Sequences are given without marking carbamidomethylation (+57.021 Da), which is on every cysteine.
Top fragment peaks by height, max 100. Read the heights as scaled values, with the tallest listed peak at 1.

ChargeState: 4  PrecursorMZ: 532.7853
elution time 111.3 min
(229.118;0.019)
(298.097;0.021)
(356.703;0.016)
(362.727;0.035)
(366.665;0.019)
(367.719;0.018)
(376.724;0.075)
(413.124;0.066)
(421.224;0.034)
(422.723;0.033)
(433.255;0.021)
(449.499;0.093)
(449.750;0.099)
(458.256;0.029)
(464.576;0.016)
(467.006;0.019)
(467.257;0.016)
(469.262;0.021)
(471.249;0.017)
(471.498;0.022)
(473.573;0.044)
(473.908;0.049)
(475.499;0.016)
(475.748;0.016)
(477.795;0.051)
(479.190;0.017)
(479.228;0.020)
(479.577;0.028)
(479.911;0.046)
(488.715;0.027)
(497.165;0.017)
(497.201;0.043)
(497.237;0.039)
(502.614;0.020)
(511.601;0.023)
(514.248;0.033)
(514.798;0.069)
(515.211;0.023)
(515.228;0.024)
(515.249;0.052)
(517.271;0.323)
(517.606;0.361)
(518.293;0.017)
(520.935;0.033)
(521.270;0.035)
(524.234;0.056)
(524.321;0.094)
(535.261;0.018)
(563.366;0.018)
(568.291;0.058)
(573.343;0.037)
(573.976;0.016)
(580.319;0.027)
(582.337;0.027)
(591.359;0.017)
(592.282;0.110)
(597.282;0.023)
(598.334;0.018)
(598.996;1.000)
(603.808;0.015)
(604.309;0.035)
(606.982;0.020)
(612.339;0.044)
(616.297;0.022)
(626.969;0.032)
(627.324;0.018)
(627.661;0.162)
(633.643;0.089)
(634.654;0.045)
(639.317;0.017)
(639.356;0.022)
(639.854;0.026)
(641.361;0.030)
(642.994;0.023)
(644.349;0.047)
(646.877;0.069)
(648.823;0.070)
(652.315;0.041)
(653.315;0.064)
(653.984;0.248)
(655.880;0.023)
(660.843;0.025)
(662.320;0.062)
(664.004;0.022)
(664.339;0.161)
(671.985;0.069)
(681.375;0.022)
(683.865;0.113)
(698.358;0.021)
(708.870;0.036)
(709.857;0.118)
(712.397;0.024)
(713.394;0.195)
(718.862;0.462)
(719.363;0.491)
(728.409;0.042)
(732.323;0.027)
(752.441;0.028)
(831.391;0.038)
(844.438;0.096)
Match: REIEIAEQEMPALMALRK
P(correct): 60%
Precursor neutral mass: 2127.112 Da
Annotation: 356.703 b(6)(2+) | 421.224 b(7)(2+) | 580.319 y(10)(2+) | 641.361 b(5) | 644.349 y(11)(2+) | 708.870 y(12)(2+) | 712.397 b(6)

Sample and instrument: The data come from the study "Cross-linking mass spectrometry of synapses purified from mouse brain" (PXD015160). Source organism: Mus musculus. Experimental condition: material: hippocampal synaptosomes; treatment: DSSO cross-linking. The protease used was trypsin. Recorded with CID fragmentation (instrument: LTQ Orbitrap).